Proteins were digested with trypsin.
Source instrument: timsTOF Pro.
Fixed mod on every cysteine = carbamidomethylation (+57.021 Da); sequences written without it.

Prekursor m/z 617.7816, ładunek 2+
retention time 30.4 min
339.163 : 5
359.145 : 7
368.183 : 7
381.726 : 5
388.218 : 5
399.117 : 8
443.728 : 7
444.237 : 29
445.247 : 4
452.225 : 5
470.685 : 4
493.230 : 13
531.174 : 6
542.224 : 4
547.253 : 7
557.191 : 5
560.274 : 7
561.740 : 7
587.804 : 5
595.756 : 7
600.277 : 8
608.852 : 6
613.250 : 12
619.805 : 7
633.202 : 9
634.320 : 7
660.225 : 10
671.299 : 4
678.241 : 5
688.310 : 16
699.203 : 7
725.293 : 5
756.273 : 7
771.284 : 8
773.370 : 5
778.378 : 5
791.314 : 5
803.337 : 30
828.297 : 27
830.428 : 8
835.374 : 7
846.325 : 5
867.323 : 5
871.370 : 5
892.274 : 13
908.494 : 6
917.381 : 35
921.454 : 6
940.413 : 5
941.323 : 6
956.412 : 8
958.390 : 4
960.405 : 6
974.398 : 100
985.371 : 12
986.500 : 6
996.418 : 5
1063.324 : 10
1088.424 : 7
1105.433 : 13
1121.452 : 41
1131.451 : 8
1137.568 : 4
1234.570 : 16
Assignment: LFGNDEDPAEK
Certainty: 99%
Modified residues: none; Elemental formula: C53H79N13O21; Error: -2.2 ppm; Matched intensity: 29%; Cleavages seen: 5 of 10; Observed mass: 1233.549 Da; Residues the ladder does not order: L1-F2, E6-D7, P8-K11
Explained peaks: 688.310 y6 | 803.337 y7 | 917.381 y8 | 974.398 y9 | 547.253 b5 | 791.314 b7